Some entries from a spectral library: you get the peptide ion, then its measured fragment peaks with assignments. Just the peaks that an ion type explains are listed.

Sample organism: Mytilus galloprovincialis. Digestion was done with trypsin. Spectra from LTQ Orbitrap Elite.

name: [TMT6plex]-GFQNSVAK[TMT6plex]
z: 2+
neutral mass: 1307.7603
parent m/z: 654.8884
120.080:52 = immonium F
230.170:999 = tag ion
259.196:78 = a1
287.191:264 = b1
376.276:285 = y1
406.265:164 = a2
434.260:184 = b2
447.313:295 = y2
534.323:167 = a3
546.381:77 = y3
562.318:210 = b3
633.414:130 = y4
648.367:88 = a4
676.361:228 = b4
735.399:115 = a5
746.368:38 = b5-NH3
747.453:80 = y5
763.394:333 = b5
834.465:116 = a6
858.483:44 = y6-NH3
862.462:168 = b6
875.511:36 = y6
933.494:81 = b7
1308.768:315 = parent
END
How sure: firm

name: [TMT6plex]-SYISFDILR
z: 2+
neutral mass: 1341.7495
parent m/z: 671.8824
120.081:219 = immonium F
136.076:190 = immonium Y
158.092:111 = y1-NH3
175.119:700 = y1
230.170:514 = tag ion
271.176:177 = y2-NH3
289.208:114 = a1
317.202:273 = b1
350.134:238 = internal SFD
401.287:543 = y3
452.271:146 = a2
463.218:82 = internal ISFD
480.265:431 = b2
516.314:80 = y4
565.354:111 = a3
593.349:271 = b3
662.370:134 = b4-H2O
680.382:402 = b4
750.417:64 = y6
827.452:58 = b5
942.477:999 = b6
1026.565:63 = y8
END
How sure: firm

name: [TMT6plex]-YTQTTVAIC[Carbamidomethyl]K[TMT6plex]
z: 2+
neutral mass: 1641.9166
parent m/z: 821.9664
230.170:999 = tag ion
365.238:144 = a1
376.275:105 = y1
393.234:276 = b1
466.284:80 = a2
494.280:112 = b2
536.308:276 = y2
594.344:71 = a3
622.337:89 = b3
649.390:169 = y3
720.427:208 = y4
723.386:80 = b4
796.434:74 = a5
806.422:56 = b5-H2O
819.493:80 = y5
824.439:177 = b5
920.540:45 = y6
923.499:201 = b6
994.544:188 = b7
1021.589:65 = y7
END
How sure: firm